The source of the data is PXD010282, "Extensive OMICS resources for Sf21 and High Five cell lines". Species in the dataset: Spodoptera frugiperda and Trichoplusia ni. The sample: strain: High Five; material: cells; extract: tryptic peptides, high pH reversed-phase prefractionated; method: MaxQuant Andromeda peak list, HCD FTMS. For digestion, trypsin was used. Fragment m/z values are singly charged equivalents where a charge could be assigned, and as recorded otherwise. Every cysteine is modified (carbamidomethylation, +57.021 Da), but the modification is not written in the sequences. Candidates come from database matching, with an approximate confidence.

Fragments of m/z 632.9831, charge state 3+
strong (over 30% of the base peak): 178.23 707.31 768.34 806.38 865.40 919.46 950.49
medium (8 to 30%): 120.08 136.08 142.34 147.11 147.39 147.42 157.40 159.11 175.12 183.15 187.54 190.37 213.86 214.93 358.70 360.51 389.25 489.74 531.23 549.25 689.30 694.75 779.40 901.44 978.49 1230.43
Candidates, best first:
#1 FSPNHANPIIVSAGW(+15.99)DR (confidence 0.40)
Assigned peaks: y1 +R 175.12, y4 +GW(+15.99)D 549.25, y6 +SA 707.31, y7 +V 806.38, y8 +I 919.46, b7 768.34, b8 +P 865.40, b9 +I 978.49, b9^2 489.74, y4-18 531.23, y6-18 689.30, y8-18 901.44, a9 950.49, F immonium 120.08